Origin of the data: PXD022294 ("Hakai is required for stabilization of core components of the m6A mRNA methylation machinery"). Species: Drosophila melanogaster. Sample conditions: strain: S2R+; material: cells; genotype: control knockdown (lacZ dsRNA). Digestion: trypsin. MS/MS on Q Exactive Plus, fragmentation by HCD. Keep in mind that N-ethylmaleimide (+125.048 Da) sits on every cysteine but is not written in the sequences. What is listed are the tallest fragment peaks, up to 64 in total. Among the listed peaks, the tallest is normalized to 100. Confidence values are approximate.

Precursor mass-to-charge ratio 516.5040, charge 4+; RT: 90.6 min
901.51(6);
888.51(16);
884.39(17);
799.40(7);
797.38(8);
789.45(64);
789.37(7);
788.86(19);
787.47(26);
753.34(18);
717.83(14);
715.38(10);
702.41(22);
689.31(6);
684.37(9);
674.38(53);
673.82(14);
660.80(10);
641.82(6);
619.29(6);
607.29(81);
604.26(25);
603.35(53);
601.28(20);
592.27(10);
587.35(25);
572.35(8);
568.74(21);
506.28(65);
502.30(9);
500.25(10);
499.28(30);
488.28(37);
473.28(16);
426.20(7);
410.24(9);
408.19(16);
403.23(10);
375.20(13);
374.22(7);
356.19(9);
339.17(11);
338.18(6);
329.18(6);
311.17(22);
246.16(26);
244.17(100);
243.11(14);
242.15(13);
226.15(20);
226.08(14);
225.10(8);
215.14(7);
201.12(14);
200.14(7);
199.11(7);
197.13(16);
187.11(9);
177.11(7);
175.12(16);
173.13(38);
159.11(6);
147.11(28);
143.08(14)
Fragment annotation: 147.11 [y1 +K], 244.17 [y2 +P], 884.39 [b7], 568.74 [b9++ +HD], 604.26 [b10++ +A], 660.80 [b11++ +L], 689.31 [b12++ +G], 717.83 [b13++ +G], 753.34 [b14++ +A], 788.86 [b15++ +A], 607.29 [b17+++ +KD], 226.15 [y2-H2O], 242.15 [int(ALG)]
Candidates: {"CEDRLAAHDALGGAAKDPK": "99%"}
Cleavages seen: 10 of 18 | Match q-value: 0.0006 | Protein match: Short stop, isoform H (shot, A1Z9J3) | Location: 6241-6259
Looks chimeric with: QNLSVLEAR, 2+, precursor 515.29. Ions: 175.12 [y1], 243.11 [b2], 246.16 [y2], 356.19 [b3], 375.20 [y3], 488.28 [y4], 587.35 [y5], 674.38 [y6], 787.47 [y7], 901.51 [y8]